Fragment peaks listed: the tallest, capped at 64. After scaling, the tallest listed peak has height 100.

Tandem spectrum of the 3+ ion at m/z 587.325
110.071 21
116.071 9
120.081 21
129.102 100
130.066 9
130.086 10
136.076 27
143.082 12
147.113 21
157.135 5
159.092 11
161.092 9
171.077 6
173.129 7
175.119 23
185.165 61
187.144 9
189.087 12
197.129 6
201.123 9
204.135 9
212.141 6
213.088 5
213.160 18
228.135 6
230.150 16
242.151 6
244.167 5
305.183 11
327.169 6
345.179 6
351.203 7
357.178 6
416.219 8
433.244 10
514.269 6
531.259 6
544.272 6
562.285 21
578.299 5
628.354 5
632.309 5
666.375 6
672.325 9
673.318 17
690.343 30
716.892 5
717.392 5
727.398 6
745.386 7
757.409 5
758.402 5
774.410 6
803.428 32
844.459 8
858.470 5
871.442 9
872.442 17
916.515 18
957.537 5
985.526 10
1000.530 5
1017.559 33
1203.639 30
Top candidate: VLDTKWTLLQEQGTK
P(correct): 0.99
PTMs: none
Calculated monoisotopic mass: 1758.9516 Da
Matched intensity: 63%
Backbone bonds with an ion: 12 of 14
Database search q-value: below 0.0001
Residues the ladder does not order: V1-L2, G13-T14
Peak identities: {"116.07": "y2-NH3++", "129.10": "y1-H2O+", "130.09": "y1-NH3+", "147.11": "y1+", "159.09": "imm W", "185.17": "a2+", "213.16": "b2+", "230.15": "y2-H2O+", "242.15": "int. LQ", "305.18": "y3+", "327.17": "int. DTK-H2O", "345.18": "int. DTK", "416.22": "y4-NH3+", "433.24": "y4+", "531.26": "int. DTKW", "544.27": "y5-H2O+", "562.29": "y5+", "666.38": "y11++", "673.32": "y6-NH3+", "690.34": "y6+", "716.89": "y12++", "717.39": "y12++ isotope", "774.41": "y13++", "803.43": "y7+", "844.46": "b7+", "916.52": "y8+", "957.54": "b8+", "1000.53": "y9-NH3+", "1017.56": "y9+", "1203.64": "y10+"}

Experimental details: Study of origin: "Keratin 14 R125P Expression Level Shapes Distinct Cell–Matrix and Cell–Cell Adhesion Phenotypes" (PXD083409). The sample under study is from Homo sapiens. Sample details: material: integrin adhesion complexes from keratinocytes; time: 72 h culture; extract: DTBP-crosslinked integrin adhesion complex isolation, in-gel trypsin digestion. Digestion was done with trypsin. The peptides were measured on Q Exactive HF.